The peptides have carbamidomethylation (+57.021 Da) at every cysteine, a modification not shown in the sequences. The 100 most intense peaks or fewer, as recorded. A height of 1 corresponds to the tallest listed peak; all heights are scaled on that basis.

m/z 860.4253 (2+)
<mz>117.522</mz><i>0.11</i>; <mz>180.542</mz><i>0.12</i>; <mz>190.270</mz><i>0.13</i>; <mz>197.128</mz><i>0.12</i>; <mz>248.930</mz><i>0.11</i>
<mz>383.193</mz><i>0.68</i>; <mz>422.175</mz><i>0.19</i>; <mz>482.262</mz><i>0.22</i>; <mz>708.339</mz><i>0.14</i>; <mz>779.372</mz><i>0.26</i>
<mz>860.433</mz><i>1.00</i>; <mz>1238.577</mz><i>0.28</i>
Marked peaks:
m/z 197.128: b2
m/z 383.193: b4
m/z 422.175: y3
m/z 482.262: b5
m/z 708.339: y6
m/z 779.372: y7
m/z 1238.577: y11
Best hit: (+26)-LGGEVSCLVAGTKCDK, probability 40%
Observed mass: 1718.836 Da

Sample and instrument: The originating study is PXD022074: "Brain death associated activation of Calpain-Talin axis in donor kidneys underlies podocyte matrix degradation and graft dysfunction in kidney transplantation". The sample derives from Homo sapiens. The sample: run type: fraction series; material: kidney cortex biopsy, pooled; fraction: gel slice 17. Cleavage enzyme: trypsin. Acquisition was done on Q Exactive HF.